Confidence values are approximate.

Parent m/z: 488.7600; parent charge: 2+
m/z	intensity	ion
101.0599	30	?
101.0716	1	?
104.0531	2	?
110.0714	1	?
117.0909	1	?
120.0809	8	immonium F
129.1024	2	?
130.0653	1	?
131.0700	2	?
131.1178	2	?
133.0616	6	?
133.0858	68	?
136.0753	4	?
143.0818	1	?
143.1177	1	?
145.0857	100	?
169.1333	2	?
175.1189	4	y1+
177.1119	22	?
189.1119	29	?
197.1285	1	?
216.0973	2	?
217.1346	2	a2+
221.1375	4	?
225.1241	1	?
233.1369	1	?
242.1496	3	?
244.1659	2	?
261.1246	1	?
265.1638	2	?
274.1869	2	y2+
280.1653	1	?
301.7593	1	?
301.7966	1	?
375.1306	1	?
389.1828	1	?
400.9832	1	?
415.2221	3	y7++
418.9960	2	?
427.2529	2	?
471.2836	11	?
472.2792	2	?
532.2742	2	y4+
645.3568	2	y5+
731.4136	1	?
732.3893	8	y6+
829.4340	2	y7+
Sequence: FPSLEEVR
Match probability: 0.90
Other candidates: n/a
Chemical formula: C44H69N11O14; Mass error: +3.0 ppm; Matched intensity: 9%; Bonds covered: 6 of 7; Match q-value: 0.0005; Measured neutral mass: 975.505 Da

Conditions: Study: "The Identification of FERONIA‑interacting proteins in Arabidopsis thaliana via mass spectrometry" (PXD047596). The sample was sourced from Arabidopsis thaliana. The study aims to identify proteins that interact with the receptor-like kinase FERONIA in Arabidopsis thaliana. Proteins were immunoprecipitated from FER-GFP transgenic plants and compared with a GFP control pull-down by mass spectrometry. Proteolysis: trypsin. These are HCD spectra acquired on Q Exactive HF-X.